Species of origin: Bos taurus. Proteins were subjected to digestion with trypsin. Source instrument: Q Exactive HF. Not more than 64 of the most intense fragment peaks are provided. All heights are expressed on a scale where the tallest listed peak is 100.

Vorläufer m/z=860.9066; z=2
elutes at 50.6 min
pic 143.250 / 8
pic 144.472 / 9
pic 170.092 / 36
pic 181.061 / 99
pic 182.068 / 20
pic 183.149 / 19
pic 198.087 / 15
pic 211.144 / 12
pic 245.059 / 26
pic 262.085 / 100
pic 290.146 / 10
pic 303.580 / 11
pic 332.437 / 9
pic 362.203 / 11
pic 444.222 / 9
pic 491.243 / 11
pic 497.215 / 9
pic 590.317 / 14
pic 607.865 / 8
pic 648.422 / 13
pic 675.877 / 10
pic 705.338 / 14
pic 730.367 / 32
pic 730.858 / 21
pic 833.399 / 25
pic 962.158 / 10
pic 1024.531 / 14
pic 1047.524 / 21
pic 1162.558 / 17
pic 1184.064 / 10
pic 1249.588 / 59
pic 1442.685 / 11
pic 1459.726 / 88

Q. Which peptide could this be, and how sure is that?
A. NM(ox)PLSDTIQDVENTK 99%

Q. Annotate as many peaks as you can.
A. 262.085 b2+, 1459.726 y13+, 1249.588 y11+, 730.367 y13++, 245.059 b2-NH3+, 833.399 y7+, 1047.524 y9+, 183.149 int. PL-CO, 1162.558 y10+, 198.087 b2-CH4SO+, 590.317 y5+, 705.338 y6+, 211.144 int. PL, 491.243 y4+, 362.203 y3+

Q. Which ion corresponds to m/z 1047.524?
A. Identity of m/z 1047.524: y9+ - the last 9 residues (TIQDVENTK), charge 1+.